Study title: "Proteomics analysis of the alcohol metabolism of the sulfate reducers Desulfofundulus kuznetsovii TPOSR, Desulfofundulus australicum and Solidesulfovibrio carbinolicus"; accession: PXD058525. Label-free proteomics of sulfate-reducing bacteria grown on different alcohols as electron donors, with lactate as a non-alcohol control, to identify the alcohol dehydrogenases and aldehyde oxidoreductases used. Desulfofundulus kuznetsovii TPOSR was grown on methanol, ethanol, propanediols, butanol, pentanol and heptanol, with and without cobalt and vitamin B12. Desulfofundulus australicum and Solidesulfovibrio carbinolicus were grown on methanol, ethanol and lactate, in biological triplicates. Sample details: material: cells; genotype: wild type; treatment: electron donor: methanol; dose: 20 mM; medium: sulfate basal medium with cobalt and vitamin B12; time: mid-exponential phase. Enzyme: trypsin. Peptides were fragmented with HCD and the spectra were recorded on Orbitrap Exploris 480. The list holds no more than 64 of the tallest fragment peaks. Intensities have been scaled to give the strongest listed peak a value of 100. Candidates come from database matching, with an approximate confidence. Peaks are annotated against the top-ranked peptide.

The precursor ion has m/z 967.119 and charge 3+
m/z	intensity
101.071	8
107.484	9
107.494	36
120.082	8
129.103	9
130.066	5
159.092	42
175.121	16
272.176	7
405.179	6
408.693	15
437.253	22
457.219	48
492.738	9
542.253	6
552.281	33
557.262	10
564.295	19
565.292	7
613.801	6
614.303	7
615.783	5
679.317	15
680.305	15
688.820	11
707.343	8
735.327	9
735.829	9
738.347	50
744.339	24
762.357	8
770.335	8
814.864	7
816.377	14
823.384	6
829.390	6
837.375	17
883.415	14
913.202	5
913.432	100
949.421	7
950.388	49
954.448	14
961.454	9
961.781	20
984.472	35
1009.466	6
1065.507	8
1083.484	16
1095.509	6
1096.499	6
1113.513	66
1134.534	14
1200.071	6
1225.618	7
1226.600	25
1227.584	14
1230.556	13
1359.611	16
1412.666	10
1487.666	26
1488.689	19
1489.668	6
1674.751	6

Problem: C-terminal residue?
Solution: Arginine, symbol R.

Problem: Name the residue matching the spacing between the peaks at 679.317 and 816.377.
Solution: The interval measures 137.060 and matches histidine (H), residue mass 137.059.

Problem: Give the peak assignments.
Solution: y7 (913.43) | y9 (1113.51) | y7²⁺ (457.22) | imm(W) (159.09) | y8 (984.47) | b13 (1487.67) | y10 (1226.60) | b13²⁺ (744.34) | precursor-NH3³⁺ isotope (961.78) | y4 (564.30) | b14²⁺ (837.38) | b12 (1359.61) | b10 (1083.48) | y1 (175.12) | b12²⁺ (680.31) | y5 (679.32) | y6²⁺ (408.69) | b8 (883.42) | b9 (954.45) | y6 (816.38) | b11 (1230.56) | y11 (1412.67) | y9²⁺ (557.26) | y8²⁺ (492.74) | b13-NH3²⁺ (735.83) | precursor-NH3³⁺ (961.45) | b13-H2O²⁺ (735.33) | imm(Q) (101.07) | y12-NH3²⁺ (762.36) | imm(F) (120.08) | b7 (770.34) | y17²⁺ (1065.51) | b16-H2O²⁺ (949.42) | y10²⁺ isotope (614.30) | y10²⁺ (613.80) | y9-H2O (1095.51) | b10²⁺ (542.25) | internal FEQ (405.18) | y9-NH3 (1096.50) | b11²⁺ (615.78)

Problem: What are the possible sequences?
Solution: TGTNQMHLAEFEQWIEAPHDNFQR 99%

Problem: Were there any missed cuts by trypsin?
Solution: Missed sites: 0.

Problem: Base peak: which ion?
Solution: m/z 913.432 represents y7, namely the last 7 residues (PHDNFQR), charge 1+.

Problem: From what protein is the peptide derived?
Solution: ABC-type transport auxiliary lipoprotein component domain-containing protein (C3Y92_05465, A0A4P6HZA6, Solidesulfovibrio carbinolicus), residues 76 to 99.